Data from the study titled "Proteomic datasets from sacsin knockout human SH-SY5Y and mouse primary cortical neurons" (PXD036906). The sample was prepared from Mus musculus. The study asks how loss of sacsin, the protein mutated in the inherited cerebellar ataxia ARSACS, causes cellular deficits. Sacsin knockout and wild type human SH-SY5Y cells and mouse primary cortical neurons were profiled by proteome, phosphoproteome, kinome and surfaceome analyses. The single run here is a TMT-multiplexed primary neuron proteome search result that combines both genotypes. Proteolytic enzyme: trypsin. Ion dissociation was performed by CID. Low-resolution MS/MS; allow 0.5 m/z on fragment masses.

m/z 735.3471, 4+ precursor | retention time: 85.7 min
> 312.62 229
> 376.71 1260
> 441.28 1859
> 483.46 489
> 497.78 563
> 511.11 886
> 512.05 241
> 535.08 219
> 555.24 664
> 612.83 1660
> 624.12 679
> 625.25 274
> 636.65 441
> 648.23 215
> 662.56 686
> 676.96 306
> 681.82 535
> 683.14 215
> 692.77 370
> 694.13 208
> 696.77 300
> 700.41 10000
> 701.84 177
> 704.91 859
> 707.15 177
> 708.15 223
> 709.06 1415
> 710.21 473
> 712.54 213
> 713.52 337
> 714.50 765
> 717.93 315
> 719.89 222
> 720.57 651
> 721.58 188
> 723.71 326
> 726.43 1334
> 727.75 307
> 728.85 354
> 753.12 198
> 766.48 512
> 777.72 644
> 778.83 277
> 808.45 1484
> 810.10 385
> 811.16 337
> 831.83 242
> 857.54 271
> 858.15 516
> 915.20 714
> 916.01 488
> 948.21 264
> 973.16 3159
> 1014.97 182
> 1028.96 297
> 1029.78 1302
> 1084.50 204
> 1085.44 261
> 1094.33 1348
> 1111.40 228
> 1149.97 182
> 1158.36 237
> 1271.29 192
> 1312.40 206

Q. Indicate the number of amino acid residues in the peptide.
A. It contains 23 residues.

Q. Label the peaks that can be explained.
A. y16^2 at 973.16; b6^2 at 441.28; b9^2 at 612.83; y13^2 at 808.45; y18^2 at 1094.33; y17^2 at 1029.78; b5^2 at 376.71; b3 at 511.11; b7^2 at 497.78; y14^2 at 858.15; y11^2 at 692.77; b3 13C at 512.05; y9 at 1111.40

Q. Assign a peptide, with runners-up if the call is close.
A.
1. [TMT6plex]-GSHLQEIDDVC[Carbamidomethyl]AIC[Carbamidomethyl]YHEFTTSAR: high